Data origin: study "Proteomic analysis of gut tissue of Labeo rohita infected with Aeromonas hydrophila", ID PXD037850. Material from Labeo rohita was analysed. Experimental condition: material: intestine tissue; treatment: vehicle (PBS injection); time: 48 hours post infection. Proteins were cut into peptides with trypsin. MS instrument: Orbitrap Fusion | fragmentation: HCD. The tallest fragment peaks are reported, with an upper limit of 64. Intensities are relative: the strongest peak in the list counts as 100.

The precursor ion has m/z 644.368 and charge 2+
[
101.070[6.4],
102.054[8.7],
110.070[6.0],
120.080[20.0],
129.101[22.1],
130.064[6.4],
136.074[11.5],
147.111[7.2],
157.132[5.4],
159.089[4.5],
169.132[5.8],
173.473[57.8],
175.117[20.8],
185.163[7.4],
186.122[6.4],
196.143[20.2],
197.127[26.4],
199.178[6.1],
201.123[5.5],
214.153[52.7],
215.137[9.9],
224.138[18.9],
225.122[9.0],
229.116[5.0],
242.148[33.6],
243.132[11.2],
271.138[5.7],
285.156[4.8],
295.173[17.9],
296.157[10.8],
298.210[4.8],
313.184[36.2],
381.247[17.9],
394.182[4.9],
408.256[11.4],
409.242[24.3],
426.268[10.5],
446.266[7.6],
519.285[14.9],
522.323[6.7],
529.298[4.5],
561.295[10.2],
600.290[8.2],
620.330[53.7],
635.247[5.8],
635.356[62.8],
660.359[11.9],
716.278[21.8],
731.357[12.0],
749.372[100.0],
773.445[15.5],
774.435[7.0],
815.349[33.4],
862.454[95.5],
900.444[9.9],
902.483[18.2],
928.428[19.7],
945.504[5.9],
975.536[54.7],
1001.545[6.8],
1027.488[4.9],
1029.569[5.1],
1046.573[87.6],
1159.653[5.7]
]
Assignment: QLALLETSSAVR (99%)
Mods: none
Theoretical neutral mass: 1286.7194 Da
Backbone bonds with an ion: 8 of 11
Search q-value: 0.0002
Precursor neutral mass: 1286.721 Da
Order taken from the database: S8-V11
Ions assigned: 175.117 [y1], 519.285 [y5], 620.330 [y6], 749.372 [y7], 862.454 [y8], 975.536 [y9], 1046.573 [y10], 1159.653 [y11], 242.148 [b2], 313.184 [b3], 426.268 [b4], 731.357 [y7-H2O], 224.138 [b2-H2O], 225.122 [b2-NH3], 295.173 [b3-H2O], 296.157 [b3-NH3], 408.256 [b4-H2O], 409.242 [b4-NH3], 522.323 [b5-NH3], 101.070 [a1], 214.153 [a2], 635.356 [precursor-H2O++], 215.137 [int(LE-CO)], 243.132 [int(LE)], 298.210 [int(LAL)], 102.054 [immonium E]
Looks chimeric with: EERGDEVLVELVDNGKK, charge 3, m/z 643.67; its peaks: 147.111 [y1], 446.266 [y4], 561.295 [y5], 660.359 [y6], 716.278 [b6], 773.445 [y7], 815.349 [b7], 902.483 [y8], 928.428 [b8]